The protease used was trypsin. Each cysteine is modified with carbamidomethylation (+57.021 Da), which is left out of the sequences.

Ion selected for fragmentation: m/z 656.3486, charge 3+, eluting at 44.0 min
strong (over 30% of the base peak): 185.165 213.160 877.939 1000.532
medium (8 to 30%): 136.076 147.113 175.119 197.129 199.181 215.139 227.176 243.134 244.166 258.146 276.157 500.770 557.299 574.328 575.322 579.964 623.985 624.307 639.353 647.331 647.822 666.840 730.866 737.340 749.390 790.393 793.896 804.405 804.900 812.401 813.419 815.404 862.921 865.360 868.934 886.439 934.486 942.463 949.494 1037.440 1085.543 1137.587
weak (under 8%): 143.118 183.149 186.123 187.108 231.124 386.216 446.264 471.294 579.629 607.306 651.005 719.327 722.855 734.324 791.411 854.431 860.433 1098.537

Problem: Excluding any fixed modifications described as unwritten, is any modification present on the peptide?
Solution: No, nothing to report.

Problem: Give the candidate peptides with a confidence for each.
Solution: VIEQMTKHPLTDQGIEK
P(correct): 0.99
Could also be: none

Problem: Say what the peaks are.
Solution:
* 147.113 = y1
* 276.157 = y2
* 446.264 = y4
* 790.393 = y7
* 1000.532 = y9
* 500.770 = y9++
* 1137.587 = y10
* 749.390 = y13++
* 813.419 = y14++
* 877.939 = y15++
* 934.486 = y16++
* 213.160 = b2
* 258.146 = y2-H2O
* 557.299 = y5-NH3
* 804.405 = y14-H2O++
* 804.900 = y14-NH3++
* 868.934 = y15-H2O++
* 949.494 = b8-H2O
* 185.165 = a2
* 197.129 = int LT-H2O
* 215.139 = int LT
* 243.134 = int IE